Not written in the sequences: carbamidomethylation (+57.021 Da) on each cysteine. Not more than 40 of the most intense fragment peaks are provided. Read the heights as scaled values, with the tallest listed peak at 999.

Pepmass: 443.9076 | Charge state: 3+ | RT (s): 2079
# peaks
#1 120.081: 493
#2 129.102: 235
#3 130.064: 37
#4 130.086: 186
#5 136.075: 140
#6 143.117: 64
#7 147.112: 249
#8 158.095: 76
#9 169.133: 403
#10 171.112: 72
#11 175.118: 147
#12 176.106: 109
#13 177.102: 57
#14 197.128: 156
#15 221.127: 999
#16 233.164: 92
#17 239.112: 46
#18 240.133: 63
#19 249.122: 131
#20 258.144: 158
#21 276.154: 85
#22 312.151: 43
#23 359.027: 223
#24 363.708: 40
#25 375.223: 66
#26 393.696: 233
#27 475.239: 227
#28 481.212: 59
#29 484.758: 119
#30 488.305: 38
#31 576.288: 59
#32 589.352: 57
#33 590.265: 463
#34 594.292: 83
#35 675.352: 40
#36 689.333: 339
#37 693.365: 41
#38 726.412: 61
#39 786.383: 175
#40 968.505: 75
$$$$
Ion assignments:
y1 147.112
y2 276.154
y3 375.223
y4 488.305
y5 589.352
y6 726.412
y6++ 363.708
y9 968.505
y9++ 484.758
b2 249.122
y1-H2O 129.102
y1-NH3 130.086
y2-H2O 258.144
a2 221.127
internal IG-CO 143.117
internal IG 171.112
internal HT 239.112
Imm-F 120.081
Likeliest peptide: TFIGGQHTIVEK - 0.99
Theoretical neutral mass: 1328.7089 Da
Error: -5.9 ppm
Share of listed intensity explained: 49%
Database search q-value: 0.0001
Source protein: X-linked lymphocyte-regulated 5A (Xlr5a, A2BI45)
Location: 188-199
Taxon: Mus musculus
Neutral mass: 1328.701 Da
Another precursor seems to contribute: VPVDWNR, 2+, precursor 443.23. Ions: y1 175.118, b2 197.128, y3 475.239, y4 590.265, y5 689.333, y6 786.383

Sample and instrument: In terms of species, the sample is from Mus musculus. Recorded for this sample: material: male germ cells; fraction: fraction 2. The enzyme used for digestion was trypsin. Acquisition details: instrument Q Exactive HF, fragmentation HCD.